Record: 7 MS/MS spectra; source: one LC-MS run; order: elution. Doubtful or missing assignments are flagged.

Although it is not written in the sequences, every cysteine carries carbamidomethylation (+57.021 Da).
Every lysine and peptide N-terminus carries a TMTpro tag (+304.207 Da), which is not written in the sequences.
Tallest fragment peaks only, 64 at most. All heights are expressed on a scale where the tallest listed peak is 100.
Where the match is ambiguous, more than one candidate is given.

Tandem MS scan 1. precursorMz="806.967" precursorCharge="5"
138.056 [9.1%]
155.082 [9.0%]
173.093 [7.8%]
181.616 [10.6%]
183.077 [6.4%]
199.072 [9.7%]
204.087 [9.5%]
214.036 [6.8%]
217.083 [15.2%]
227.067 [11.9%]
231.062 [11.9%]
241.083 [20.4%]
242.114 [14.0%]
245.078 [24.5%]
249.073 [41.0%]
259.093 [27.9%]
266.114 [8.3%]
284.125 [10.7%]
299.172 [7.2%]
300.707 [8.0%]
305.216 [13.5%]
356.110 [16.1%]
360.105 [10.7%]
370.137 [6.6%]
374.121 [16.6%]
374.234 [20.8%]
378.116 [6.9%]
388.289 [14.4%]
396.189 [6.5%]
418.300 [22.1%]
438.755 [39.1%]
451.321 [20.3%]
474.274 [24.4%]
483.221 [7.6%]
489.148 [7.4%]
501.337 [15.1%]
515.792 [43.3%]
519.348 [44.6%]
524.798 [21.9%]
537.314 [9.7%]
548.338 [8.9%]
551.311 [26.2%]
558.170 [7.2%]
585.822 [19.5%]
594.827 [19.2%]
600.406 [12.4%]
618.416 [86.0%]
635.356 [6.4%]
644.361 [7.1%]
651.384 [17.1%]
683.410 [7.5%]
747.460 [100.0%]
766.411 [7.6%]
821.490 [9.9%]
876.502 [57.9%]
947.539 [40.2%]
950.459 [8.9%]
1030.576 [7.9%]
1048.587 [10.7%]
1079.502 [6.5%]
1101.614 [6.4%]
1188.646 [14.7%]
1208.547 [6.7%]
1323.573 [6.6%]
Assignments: 249.07: y2, 378.12: y3, 1323.57: y22^2+, 418.30: b1, 519.35: b2, 618.42: b3, 747.46: b4, 876.50: b5, 947.54: b6, 1048.59: b7, 231.06: y2-H2O, 360.11: y3-H2O, 489.15: y4-H2O, 501.34: b2-H2O, 600.41: b3-H2O, 1030.58: b7-H2O, 1101.61: b8-H2O, 1188.65: b9-H3PO4, 155.08: int. AT-H2O, 173.09: int. AT, 199.07: int. SE-H2O, 217.08: int. SE, 227.07: int. DE-H2O, 241.08: int. EE-H2O, 245.08: int. DE, 259.09: int. EE, 299.17: int. GLQ, 356.11: int. DEE-H2O, 374.12: int. DEE, 548.34: int. KD, 651.38: int. SMK, 766.41: int. SMKD, 305.22: whole tag
Interpretation: LTVEEATAS(+79.97)VSEGGGLQGISMKDSDEEDEEDD (prob. 0.80); alternatively LTVEEAT(+79.97)ASVSEGGGLQGISMKDSDEEDEEDD (prob. 0.05)
The doubt is over which residue is modified.

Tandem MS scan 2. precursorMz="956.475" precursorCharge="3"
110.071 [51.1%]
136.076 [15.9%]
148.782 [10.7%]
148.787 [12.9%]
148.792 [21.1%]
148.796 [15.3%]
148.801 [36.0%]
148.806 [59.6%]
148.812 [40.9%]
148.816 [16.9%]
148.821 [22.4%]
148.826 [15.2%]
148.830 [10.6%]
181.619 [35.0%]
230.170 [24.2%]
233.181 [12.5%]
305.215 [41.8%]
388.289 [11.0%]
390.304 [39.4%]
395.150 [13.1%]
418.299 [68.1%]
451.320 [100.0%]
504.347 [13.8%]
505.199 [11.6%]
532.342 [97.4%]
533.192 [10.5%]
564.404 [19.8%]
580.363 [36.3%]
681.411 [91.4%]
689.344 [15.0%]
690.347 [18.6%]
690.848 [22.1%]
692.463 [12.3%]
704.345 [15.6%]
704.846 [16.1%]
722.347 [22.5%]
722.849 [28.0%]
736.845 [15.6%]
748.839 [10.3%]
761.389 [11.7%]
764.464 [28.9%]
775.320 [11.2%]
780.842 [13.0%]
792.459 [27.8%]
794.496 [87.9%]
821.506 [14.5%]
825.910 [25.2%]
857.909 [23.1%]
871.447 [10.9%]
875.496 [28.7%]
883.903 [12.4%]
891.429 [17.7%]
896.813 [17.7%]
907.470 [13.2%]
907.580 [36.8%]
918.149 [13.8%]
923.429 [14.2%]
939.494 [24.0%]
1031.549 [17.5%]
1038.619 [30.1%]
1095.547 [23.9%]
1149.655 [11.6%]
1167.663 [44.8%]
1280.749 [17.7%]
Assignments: 451.32: y1, 580.36: y2, 681.41: y3, 794.50: y4, 907.58: y5, 1038.62: y6, 1167.66: y7, 1280.75: y8, 418.30: b1, 532.34: b2, 792.46: b4, 939.49: b5, 1149.66: y7-H2O, 875.50: b5-CH4SO, 1095.55: b7-H3PO4, 390.30: a1, 504.35: a2, 764.46: a4, 395.15: int. PCH, 110.07: immonium H, 136.08: immonium Y, 305.22: whole tag
Interpretation: INPYM(+15.99)SS(+79.97)PCHIEMILTEK (prob. 0.65); alternatively INPYM(+15.99)S(+79.97)SPCHIEMILTEK (prob. 0.35)
The doubt is over which residue is modified.

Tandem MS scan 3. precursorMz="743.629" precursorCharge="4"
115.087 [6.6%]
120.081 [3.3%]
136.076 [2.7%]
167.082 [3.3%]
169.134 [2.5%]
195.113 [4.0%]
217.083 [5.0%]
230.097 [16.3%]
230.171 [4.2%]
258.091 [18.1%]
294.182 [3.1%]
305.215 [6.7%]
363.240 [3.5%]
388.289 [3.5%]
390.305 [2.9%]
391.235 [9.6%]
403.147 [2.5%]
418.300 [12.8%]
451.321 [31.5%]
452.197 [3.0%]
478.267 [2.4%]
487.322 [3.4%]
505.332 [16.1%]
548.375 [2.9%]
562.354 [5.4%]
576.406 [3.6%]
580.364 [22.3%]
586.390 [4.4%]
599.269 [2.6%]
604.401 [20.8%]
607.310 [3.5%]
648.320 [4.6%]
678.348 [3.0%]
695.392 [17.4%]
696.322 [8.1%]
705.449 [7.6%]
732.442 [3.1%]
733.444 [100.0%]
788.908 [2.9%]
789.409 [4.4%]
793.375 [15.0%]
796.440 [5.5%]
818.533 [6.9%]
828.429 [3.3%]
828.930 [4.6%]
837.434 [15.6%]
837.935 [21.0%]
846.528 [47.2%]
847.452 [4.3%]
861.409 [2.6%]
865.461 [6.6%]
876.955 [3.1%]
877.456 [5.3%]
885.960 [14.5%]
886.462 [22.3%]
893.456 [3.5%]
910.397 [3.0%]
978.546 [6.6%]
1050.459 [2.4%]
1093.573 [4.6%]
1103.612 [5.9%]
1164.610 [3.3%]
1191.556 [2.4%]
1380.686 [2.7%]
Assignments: 451.32: y1, 580.36: y2, 695.39: y3, 796.44: y4, 1191.56: y7, 696.32: y9^2+, 418.30: b1, 505.33: b2, 604.40: b3, 733.44: b4, 846.53: b5, 1103.61: b7, 562.35: y2-H2O, 865.46: y5-H3PO4, 978.55: y6-H3PO4, 1093.57: y7-H3PO4, 1164.61: y8-H3PO4, 1380.69: y10-H3PO4, 788.91: y12-H3PO4^2+, 837.43: y13-H3PO4^2+, 885.96: y14-H3PO4^2+, 487.32: b2-H2O, 586.39: b3-H2O, 390.31: a1, 576.41: a3, 705.45: a4, 818.53: a5, 195.11: int. PP, 217.08: int. SE, 230.10: int. PC-CO, 258.09: int. PC, 294.18: int. PPV, 391.24: int. PPPV, 403.15: int. SEAD, 452.20: int. PCPP, 478.27: int. PPPVS, 599.27: int. PVSEAD, 607.31: int. PPPVSE, 648.32: int. PCPPPV, 305.22: whole tag, 789.41: y12-H3PO4^2+ isotope, 837.94: y13-H3PO4^2+ isotope, 886.46: y14-H3PO4^2+ isotope
Interpretation: LSVEIPCPPPVSEADLS(+79.97)TDEK (prob. 0.98)
Calculated monoisotopic mass: 2970.4794 Da
Intensity explained: 86%

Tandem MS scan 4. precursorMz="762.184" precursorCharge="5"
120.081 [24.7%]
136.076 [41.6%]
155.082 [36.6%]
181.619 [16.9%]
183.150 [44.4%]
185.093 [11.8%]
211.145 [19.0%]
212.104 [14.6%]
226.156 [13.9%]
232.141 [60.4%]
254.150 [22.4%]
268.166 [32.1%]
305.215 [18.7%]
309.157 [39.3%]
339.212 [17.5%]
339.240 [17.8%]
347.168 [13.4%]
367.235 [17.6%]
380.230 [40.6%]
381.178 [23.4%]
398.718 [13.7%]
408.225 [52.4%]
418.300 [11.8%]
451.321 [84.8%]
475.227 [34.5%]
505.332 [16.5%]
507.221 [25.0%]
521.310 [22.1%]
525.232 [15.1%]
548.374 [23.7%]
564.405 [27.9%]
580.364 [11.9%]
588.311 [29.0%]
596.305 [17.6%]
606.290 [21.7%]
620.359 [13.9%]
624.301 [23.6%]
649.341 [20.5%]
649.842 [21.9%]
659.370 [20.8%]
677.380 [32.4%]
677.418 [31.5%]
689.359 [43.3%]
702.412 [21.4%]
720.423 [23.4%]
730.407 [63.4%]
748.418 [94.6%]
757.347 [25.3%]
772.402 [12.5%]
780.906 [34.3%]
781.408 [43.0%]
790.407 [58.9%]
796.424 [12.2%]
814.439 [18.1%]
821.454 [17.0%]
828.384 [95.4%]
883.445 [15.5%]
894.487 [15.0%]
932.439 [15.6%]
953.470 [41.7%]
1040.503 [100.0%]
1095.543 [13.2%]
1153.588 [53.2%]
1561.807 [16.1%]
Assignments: 232.14: y2, 347.17: y3, 475.23: y4, 588.31: y5, 689.36: y6, 790.41: y7, 953.47: y8, 1040.50: y9, 1153.59: y10, 780.91: y15^2+, 757.35: b4, 828.38: b5, 1095.54: b8, 772.40: y7-H2O, 659.37: b4-H3PO4, 730.41: b5-H3PO4, 212.10: int. GPG, 254.15: int. VPG, 268.17: int. PIG, 309.16: int. PGPG, 367.24: int. PIGV, 381.18: int. PPGE, 408.23: int. PGPGV, 521.31: int. PGPGVI, 525.23: int. PPGEGS, 136.08: immonium Y, 305.22: whole tag, 781.41: y15^2+ isotope
Interpretation: S(+79.97)LDGAPIGVVDQSPPGEGSVPGPGVISYTTIQDGR (prob. 0.55); alternatively SLDGAPIGVVDQS(+79.97)PPGEGSVPGPGVISYTTIQDGR (prob. 0.30)
The doubt is over which residue is modified.

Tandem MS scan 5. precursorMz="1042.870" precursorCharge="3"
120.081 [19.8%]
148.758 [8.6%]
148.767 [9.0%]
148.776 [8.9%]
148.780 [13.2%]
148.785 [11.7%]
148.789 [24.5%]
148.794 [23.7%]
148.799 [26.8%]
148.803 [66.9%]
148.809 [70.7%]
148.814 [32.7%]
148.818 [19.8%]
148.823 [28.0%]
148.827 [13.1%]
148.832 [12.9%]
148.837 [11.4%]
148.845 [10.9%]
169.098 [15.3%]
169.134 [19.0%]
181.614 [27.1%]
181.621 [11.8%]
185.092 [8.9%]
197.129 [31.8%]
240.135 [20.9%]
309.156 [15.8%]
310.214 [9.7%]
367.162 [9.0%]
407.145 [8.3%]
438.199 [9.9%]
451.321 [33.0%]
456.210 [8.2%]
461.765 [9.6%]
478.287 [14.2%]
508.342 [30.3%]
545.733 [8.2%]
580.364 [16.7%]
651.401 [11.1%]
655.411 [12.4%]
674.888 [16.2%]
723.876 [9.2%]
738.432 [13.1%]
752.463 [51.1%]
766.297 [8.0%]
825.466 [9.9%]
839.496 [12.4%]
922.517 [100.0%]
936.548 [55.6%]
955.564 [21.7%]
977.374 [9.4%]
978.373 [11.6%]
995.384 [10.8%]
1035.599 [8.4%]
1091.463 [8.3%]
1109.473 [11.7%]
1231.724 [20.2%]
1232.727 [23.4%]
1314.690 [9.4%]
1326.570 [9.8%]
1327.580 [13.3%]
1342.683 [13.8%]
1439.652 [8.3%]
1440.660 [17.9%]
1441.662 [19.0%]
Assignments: 451.32: y1, 508.34: y2, 655.41: y3, 752.46: y4, 839.50: y5, 936.55: y6, 955.56: b7-H3PO4, 478.29: b7-H3PO4^2+, 723.88: b11-H3PO4^2+, 120.08: immonium F
Interpretation: TRPGAVS(+79.97)PLNS(+79.97)PLSTTFPSPFGK (prob. 0.85)
Calculated monoisotopic mass: 3125.5849 Da
Intensity explained: 21%

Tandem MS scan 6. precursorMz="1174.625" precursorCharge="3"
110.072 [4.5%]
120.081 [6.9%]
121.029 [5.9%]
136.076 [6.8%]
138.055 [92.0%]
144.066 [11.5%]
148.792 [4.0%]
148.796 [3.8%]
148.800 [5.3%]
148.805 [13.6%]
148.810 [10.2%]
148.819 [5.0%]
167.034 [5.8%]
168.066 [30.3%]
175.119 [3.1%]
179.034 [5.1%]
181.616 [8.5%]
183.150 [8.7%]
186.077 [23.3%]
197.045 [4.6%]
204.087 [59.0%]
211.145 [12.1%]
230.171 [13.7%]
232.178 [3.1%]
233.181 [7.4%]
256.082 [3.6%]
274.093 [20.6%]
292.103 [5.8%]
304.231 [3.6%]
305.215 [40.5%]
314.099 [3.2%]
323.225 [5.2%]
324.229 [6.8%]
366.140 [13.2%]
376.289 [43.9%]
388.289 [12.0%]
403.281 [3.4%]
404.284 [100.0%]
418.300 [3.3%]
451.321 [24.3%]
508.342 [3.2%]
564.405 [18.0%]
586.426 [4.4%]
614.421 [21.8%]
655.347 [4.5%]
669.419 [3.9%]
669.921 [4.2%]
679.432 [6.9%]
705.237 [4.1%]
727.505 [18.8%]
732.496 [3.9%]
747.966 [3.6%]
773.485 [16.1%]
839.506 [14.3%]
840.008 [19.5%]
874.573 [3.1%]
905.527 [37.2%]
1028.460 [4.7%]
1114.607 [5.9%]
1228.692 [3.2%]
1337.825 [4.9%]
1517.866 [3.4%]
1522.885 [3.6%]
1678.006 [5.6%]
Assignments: 451.32: y1, 564.41: y2, 679.43: y3, 905.53: y5, 1337.83: y6, 669.42: y6^2+, 1678.01: y10, 839.51: y10^2+, 404.28: b1, 614.42: b3, 727.51: b4, 874.57: b5, 376.29: a1, 586.43: a3, 324.23: int. PLL, 773.49: int. PSGVK, 120.08: immonium F, 305.22: whole tag, 669.92: y6^2+ isotope, 840.01: y10^2+ isotope
Interpretation: VPLLFS(+79.97)DEEDSEVPSGVKPEDLK (prob. 0.70); alternatively VPLLFSDEEDS(+79.97)EVPSGVKPEDLK (prob. 0.20)
The doubt is over which residue is modified.

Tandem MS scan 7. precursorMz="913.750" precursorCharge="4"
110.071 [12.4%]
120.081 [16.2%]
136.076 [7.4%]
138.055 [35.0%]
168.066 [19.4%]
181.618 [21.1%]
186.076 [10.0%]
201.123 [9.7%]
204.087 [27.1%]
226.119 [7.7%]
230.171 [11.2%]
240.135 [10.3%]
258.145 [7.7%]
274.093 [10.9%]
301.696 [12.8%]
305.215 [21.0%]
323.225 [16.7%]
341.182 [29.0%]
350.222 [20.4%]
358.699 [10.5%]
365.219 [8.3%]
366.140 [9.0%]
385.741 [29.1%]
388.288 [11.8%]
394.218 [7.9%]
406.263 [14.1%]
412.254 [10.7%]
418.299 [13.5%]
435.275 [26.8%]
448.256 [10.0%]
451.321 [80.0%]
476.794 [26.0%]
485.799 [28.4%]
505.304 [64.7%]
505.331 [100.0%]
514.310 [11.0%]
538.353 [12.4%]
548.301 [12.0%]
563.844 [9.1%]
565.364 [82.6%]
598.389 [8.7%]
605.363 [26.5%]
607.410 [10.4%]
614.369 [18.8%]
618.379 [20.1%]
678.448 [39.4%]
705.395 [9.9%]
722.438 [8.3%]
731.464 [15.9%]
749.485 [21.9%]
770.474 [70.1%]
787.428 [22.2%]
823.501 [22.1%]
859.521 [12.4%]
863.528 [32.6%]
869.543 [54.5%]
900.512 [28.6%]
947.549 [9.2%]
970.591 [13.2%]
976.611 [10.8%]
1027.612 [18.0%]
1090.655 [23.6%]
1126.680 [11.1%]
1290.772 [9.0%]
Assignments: 451.32: y1, 565.36: y2, 678.45: y3, 749.49: y4, 863.53: y5, 976.61: y6, 1090.66: y7, 1290.77: y9, 406.26: b1, 505.33: b2, 770.47: b5, 869.54: b6, 970.59: b7, 1027.61: b8, 1126.68: b9, 201.12: int. VT, 240.14: int. VTG-H2O, 258.15: int. VTG, 365.22: int. VPPA, 412.25: int. LNAI, 120.08: immonium F, 305.22: whole tag
Interpretation: TVPPAVTGVTFLSGGQSEEEASINLNAINK (prob. 0.99)
Calculated monoisotopic mass: 3650.9653 Da
Intensity explained: 47%

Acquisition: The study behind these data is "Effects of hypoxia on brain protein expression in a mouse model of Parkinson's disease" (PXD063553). The biological source of the sample is Mus musculus. Substantia nigra lysed in urea/SDS EPPS buffer, reduced, alkylated, SP3 cleanup, Lys-C/trypsin digestion, TMTpro labelling and pooling; Fe-NTA phosphopeptide enrichment, flow-through for total proteome with basic reversed-phase fractionation; Orbitrap Fusion Lumos/Eclipse LC-MS/MS. Peptides were produced with trypsin as the protease. The fragmentation method was HCD.